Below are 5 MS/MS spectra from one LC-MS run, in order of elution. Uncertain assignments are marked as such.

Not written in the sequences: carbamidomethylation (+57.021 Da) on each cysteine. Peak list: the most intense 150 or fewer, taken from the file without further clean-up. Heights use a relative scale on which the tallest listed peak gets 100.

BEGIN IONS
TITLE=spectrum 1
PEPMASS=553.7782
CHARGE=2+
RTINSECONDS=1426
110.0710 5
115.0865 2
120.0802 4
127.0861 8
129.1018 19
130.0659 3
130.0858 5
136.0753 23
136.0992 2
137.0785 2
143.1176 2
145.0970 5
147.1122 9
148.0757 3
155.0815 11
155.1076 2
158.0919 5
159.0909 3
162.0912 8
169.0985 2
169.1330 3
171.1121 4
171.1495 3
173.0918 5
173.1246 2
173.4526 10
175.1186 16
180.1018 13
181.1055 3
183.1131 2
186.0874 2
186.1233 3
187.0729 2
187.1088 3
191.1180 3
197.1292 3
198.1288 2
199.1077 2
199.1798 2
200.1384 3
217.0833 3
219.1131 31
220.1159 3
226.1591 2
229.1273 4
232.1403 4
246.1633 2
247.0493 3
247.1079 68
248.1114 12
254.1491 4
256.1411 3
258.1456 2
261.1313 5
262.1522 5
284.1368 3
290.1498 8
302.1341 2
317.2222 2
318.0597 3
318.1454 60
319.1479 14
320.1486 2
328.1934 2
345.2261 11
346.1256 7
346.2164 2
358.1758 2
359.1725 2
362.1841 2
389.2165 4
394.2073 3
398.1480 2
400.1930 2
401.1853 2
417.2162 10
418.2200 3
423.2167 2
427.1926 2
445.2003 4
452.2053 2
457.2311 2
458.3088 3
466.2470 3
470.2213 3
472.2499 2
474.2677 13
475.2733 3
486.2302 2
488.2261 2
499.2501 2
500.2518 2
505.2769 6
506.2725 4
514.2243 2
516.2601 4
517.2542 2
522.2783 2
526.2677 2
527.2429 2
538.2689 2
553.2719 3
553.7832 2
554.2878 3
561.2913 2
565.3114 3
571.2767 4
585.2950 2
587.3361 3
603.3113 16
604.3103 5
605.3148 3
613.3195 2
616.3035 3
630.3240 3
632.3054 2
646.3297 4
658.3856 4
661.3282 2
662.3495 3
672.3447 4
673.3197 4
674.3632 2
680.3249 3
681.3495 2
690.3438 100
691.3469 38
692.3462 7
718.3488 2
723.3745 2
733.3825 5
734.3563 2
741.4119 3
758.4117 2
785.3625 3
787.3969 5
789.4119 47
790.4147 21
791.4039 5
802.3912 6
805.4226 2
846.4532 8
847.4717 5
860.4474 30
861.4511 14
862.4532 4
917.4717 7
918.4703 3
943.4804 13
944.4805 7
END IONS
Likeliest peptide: (+26)-YGAVSEEVAR
ID confidence: probable, 85%
Could also be: none of these [unlikely, 15%]
Matched intensity: 63%
Protein's organism: Fusobacterium nucleatum
Fragment assignments:
ion	m/z
imm Y	136.0753
imm Y isotope	137.0785
internal-AV-CO	143.1176
y1-NH3	158.0919
a1	162.0912
internal-VS-H2O	169.0985
internal-AV	171.1121
y1	175.1186
internal-VS	187.1088
internal-SE	217.0833
a2	219.1131
a2 isotope	220.1159
y2-NH3	229.1273
b2	247.1079
b2 isotope	248.1114
internal-AVS	258.1456
a3	290.1498
b3	318.1454
b3 isotope	319.1479
b3 2nd isotope	320.1486
y3	345.2261
internal-SEE	346.1256
a4	389.2165
b4	417.2162
b4 isotope	418.2200
y4	474.2677
y4 isotope	475.2733
y5-H2O	585.2950
y5	603.3113
y5 isotope	604.3103
y5 2nd isotope	605.3148
y6-NH3	673.3197
y6	690.3438
y6 isotope	691.3469
y6 2nd isotope	692.3462
y7	789.4119
y7 isotope	790.4147
y8	860.4474
y8 isotope	861.4511
y8 2nd isotope	862.4532
y9	917.4717
y9 isotope	918.4703

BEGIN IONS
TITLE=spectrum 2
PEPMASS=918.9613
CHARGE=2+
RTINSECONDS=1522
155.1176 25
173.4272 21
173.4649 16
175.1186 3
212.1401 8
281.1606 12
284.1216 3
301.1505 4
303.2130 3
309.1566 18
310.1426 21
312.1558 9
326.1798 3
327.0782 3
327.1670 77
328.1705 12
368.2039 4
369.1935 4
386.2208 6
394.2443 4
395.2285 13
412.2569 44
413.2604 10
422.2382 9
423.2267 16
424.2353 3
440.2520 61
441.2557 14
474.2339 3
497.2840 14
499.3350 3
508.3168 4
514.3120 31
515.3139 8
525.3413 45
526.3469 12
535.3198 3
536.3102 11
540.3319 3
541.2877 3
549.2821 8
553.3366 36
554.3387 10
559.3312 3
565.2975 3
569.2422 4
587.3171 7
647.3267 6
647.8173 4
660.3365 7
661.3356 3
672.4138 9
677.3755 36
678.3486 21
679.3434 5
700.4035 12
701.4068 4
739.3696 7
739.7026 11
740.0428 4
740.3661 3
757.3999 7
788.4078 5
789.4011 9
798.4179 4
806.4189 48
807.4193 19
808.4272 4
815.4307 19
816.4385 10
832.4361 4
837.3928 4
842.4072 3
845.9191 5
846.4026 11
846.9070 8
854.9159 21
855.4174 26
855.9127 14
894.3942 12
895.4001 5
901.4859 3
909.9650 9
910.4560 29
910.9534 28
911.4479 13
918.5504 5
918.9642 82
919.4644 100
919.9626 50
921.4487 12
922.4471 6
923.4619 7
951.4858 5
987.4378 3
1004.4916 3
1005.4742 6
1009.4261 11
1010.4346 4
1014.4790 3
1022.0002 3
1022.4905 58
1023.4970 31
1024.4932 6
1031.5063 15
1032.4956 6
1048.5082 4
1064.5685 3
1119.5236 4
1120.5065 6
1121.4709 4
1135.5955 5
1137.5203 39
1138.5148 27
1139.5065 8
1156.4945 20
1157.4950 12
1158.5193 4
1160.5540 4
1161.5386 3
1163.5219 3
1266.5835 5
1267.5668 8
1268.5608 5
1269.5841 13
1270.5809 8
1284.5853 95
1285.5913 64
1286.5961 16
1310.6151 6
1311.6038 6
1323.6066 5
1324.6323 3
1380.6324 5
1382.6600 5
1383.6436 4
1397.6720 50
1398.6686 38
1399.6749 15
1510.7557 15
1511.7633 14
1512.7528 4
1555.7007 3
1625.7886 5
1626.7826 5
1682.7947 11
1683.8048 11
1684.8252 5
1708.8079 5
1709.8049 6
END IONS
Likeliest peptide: (+26)-KGDIIFDTDEYPNRK
ID confidence: probable, 90%
Matched intensity: 74%
Protein's organism: Fusobacterium nucleatum
Fragment assignments:
ion	m/z
b1	155.1176
b2	212.1401
y2	303.2130
b3-H2O	309.1566
b3-NH3	310.1426
b3	327.1670
b3 isotope	328.1705
internal-PNR	368.2039
a4	412.2569
a4 isotope	413.2604
b4-H2O	422.2382
b4-NH3	423.2267
b4	440.2520
b4 isotope	441.2557
y4-NH3	497.2840
y4	514.3120
y4 isotope	515.3139
a5	525.3413
a5 isotope	526.3469
b5-H2O	535.3198
b5-NH3	536.3102
b5	553.3366
b5 isotope	554.3387
a6	672.4138
y5	677.3755
b6	700.4035
b6 isotope	701.4068
y6-H2O	788.4078
y6	806.4189
y6 isotope	807.4193
y6 2nd isotope	808.4272
b7	815.4307
b7 isotope	816.4385
b14-NH3²⁺	837.3928
b14²⁺	845.9191
prec-H2O²⁺	909.9650
prec-NH3²⁺	910.4560
prec-NH3²⁺ isotope	910.9534
prec-NH3²⁺ 2nd isotope	911.4479
prec²⁺	918.9642
prec²⁺ isotope	919.4644
prec²⁺ 2nd isotope	919.9626
y7	921.4487
y7 isotope	922.4471
y8-H2O	1004.4916
y8-NH3	1005.4742
b9-NH3	1014.4790
y8	1022.4905
y8 isotope	1023.4970
y8 2nd isotope	1024.4932
b9	1031.5063
y9	1137.5203
y9 isotope	1138.5148
b10	1160.5540
y10-H2O	1266.5835
y10-NH3	1267.5668
y10-NH3 isotope	1268.5608
y10	1284.5853
y10 isotope	1285.5913
y10 2nd isotope	1286.5961
b11	1323.6066
y11-NH3	1380.6324
y11	1397.6720
y11 isotope	1398.6686
y11 2nd isotope	1399.6749
y12	1510.7557
y12 isotope	1511.7633
y13	1625.7886
y13 isotope	1626.7826
y14	1682.7947
y14 isotope	1683.8048

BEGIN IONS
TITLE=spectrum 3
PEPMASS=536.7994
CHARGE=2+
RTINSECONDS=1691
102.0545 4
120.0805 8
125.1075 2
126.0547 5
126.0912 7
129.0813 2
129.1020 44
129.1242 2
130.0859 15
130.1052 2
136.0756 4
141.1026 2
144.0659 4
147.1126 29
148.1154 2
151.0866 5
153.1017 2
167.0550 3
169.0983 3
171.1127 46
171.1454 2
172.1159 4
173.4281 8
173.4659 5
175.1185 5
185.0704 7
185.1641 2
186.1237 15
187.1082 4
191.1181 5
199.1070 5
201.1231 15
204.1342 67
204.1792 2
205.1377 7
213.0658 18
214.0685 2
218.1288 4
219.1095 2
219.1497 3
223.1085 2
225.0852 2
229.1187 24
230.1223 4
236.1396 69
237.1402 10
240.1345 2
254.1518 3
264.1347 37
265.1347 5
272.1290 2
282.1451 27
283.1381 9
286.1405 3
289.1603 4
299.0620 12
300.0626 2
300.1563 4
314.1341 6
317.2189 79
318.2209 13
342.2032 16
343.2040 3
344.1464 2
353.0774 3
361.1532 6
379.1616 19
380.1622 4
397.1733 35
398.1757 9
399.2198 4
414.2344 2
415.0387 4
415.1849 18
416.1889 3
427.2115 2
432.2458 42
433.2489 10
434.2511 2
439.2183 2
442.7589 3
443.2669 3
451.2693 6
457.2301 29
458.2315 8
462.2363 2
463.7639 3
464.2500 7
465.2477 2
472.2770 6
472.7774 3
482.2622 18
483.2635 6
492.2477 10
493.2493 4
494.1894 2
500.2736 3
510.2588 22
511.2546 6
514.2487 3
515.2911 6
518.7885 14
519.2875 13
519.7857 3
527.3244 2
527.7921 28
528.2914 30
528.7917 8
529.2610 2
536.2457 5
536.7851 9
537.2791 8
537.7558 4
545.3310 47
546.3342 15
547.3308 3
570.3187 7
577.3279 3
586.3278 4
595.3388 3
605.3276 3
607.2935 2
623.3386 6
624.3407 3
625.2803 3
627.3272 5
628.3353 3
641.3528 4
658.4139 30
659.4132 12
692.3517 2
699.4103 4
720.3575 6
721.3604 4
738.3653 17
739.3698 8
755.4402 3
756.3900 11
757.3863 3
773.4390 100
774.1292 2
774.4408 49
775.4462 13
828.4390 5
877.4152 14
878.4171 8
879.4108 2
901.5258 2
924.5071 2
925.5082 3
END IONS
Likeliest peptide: (ac)-EKDILDLGK
ID confidence: likely, 80%
Could also be: EK(ac)DILDLGK [unlikely, 10%]
The doubt is over which residue is modified.
Protein's organism: Fusobacterium nucleatum
Fragment assignments (best match):
ion	m/z
imm E	102.0545
y1-H2O	129.1020
y1-NH3	130.0859
y1-H2O isotope	130.1052
a1	144.0659
y1	147.1126
y1 isotope	148.1154
internal-LG	171.1127
internal-LG isotope	172.1159
y2-H2O	186.1237
y2-NH3	187.1082
internal-DI-CO	201.1231
y2	204.1342
y2 isotope	205.1377
internal-DI	229.1187
internal-DI isotope	230.1223
b2-H2O	282.1451
internal-DLG	286.1405
b2	300.1563
y3	317.2189
y3 isotope	318.2209
internal-DIL	342.2032
internal-DIL isotope	343.2040
b3-H2O	397.1733
b3-H2O isotope	398.1757
y4-H2O	414.2344
b3	415.1849
b3 isotope	416.1889
y4	432.2458
y4 isotope	433.2489
y4 2nd isotope	434.2511
y8-NH3²⁺	442.7589
y8²⁺	451.2693
internal-DILD	457.2301
internal-DILD isotope	458.2315
b4-H2O	510.2588
y5-H2O	527.3244
prec-H2O²⁺	527.7921
prec-NH3²⁺	528.2914
prec-NH3²⁺ isotope	528.7917
y5	545.3310
y5 isotope	546.3342
b5-H2O	623.3386
b5-H2O isotope	624.3407
b5	641.3528
y6	658.4139
y6 isotope	659.4132
b6-H2O	738.3653
b6-H2O isotope	739.3698
y7-H2O	755.4402
b6	756.3900
b6 isotope	757.3863
y7	773.4390
y7 isotope	774.4408
y7 2nd isotope	775.4462
y8	901.5258

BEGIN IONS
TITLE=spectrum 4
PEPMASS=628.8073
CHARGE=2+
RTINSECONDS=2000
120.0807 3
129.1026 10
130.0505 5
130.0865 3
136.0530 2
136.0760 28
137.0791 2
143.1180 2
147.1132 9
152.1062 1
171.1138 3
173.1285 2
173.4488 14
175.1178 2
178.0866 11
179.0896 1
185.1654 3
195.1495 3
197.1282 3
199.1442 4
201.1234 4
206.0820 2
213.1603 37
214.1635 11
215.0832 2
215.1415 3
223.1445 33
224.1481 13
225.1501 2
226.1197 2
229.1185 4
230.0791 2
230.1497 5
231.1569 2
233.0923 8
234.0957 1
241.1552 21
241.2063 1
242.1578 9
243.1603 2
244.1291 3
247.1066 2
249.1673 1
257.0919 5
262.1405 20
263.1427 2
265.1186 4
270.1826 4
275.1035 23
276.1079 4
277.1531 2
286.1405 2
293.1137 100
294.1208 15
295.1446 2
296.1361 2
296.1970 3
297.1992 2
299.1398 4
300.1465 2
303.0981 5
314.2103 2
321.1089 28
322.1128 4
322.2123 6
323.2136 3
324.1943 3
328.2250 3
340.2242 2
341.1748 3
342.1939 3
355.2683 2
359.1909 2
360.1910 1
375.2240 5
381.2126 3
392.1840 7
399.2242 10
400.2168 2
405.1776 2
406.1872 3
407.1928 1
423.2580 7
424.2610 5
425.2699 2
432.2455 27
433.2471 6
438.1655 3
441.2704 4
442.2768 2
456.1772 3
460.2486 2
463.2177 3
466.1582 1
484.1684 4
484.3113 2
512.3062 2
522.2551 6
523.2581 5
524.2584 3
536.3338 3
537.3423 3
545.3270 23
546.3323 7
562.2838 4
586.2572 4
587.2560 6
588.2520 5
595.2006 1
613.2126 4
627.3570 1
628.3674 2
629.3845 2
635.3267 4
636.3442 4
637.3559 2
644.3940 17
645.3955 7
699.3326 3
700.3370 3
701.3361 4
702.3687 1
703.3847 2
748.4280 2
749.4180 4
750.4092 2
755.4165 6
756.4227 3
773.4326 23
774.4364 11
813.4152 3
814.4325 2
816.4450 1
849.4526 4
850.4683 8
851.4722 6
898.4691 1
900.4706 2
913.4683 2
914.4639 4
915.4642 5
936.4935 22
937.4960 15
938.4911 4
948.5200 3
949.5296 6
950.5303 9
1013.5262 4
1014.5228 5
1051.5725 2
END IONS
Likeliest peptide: (ac)-DYYEVLGIDK
ID confidence: likely, 80%
Could also be: none of these [unlikely, 20%]
Fragment assignments:
ion	m/z
y1-H2O	129.1026
a1	130.0505
y1-NH3	130.0865
imm Y	136.0760
imm Y isotope	137.0791
internal-LG-CO	143.1180
y1	147.1132
internal-LG	171.1138
internal-VL-CO	185.1654
internal-EV-CO	201.1234
internal-VL	213.1603
internal-VL isotope	214.1635
internal-EV	229.1185
y2-H2O	244.1291
y2	262.1405
y2 isotope	263.1427
internal-VLG	270.1826
internal-GID	286.1405
a2	293.1137
b2-H2O	303.0981
b2	321.1089
b2 isotope	322.1128
y3	375.2240
internal-YEV	392.1840
internal-EVLG	399.2242
y4	432.2455
y4 isotope	433.2471
a3	456.1772
y8-NH3²⁺	460.2486
b3-H2O	466.1582
b3	484.1684
y5	545.3270
y5 isotope	546.3323
b4-H2O	595.2006
b4	613.2126
y6	644.3940
y6 isotope	645.3955
y7-H2O	755.4165
y7-H2O isotope	756.4227
y7	773.4326
y7 isotope	774.4364
y8	936.4935
y8 isotope	937.4960
y8 2nd isotope	938.4911

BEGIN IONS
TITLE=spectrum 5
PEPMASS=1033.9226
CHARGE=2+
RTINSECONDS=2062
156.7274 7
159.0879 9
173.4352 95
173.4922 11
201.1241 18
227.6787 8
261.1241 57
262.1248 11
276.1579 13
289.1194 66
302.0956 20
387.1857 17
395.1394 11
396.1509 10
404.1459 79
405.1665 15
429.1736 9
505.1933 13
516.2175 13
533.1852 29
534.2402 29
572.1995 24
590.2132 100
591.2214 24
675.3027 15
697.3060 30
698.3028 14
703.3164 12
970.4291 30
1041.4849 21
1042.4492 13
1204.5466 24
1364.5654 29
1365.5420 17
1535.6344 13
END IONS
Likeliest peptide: (+26)-FDDEGICYACLYEEEK
ID confidence: probable, 90%
Matched intensity: 65%
Protein's organism: Fusobacterium nucleatum
Fragment assignments:
ion	m/z
a2	261.1241
a2 isotope	262.1248
y2	276.1579
b2	289.1194
y3-H2O	387.1857
internal-CYA	395.1394
b3	404.1459
a4	505.1933
b4	533.1852
y4	534.2402
b5-H2O	572.1995
b5	590.2132
b5 isotope	591.2214
y5	697.3060
y7	970.4291
y9	1204.5466
y10	1364.5654

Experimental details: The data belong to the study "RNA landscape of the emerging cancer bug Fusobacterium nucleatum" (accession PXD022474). Sample source (organism): Fusobacterium nucleatum subsp. nucleatum ATCC 23726. The study maps the RNA landscape of Fusobacterium nucleatum and tests the regulatory sRNA FoxI by proteomics. Total protein or outer membrane fractions were analysed from bacteria carrying an empty vector, a FoxI overexpression plasmid, or a plasmid expressing the mutant FoxI-3C, with a gel region of interest analysed. Sample details: strain: ATCC 23726. Proteolysis: trypsin. Tandem mass spectra were obtained on Orbitrap Fusion by means of HCD fragmentation.